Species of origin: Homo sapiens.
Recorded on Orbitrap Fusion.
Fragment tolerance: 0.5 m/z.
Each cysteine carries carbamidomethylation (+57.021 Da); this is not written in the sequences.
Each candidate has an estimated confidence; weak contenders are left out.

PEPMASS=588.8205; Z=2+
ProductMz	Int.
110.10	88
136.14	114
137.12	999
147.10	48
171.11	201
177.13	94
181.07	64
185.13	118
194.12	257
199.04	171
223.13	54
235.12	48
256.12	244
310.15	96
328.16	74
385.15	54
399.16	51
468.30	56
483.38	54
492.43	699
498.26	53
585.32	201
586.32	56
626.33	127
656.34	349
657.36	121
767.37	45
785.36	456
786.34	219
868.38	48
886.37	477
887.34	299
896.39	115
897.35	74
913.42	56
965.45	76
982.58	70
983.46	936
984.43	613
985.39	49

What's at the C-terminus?
Arginine [R].

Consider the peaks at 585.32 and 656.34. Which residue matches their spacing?
The two peaks differ by 71.02; this matches alanine (A), residue mass 71.04.

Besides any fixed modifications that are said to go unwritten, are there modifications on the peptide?
Yes, the peptide is modified: a heavy SILAC label on K2 and a heavy SILAC label on R11.

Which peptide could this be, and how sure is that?
GK[Label:13C(6)15N(2)]PTEASIEAR[Label:13C(6)15N(4)]
ID confidence: very strong, 99%

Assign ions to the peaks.
983.46 [y9] | 492.43 [y9^2] | 984.43 [y9 M+1] | 886.37 [y8] | 785.36 [y7] | 656.34 [y6] | 887.34 [y8 M+1] | 194.12 [b2] | 256.12 [y2] | 786.34 [y7 M+1] | 585.32 [y5] | 657.36 [y6 M+1] | 185.13 [y1] | 177.13 [b2-NH3] | 965.45 [y9-H2O] | 586.32 [y5 M+1] | 483.38 [y9-H2O^2] | 385.15 [y3] | 498.26 [y4] | 868.38 [y8-H2O] | 767.37 [y7-H2O]

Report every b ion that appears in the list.
b2.

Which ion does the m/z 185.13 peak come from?
Peak m/z 185.13 -> y1: the last residue (R), charge 1+.

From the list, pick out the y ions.
y1, y2, y3, y4, y5, y6, y7, y8 and y9.

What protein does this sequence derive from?
Protein SDA1 homolog (SDAD1, Q9NVU7), residues 453 to 463.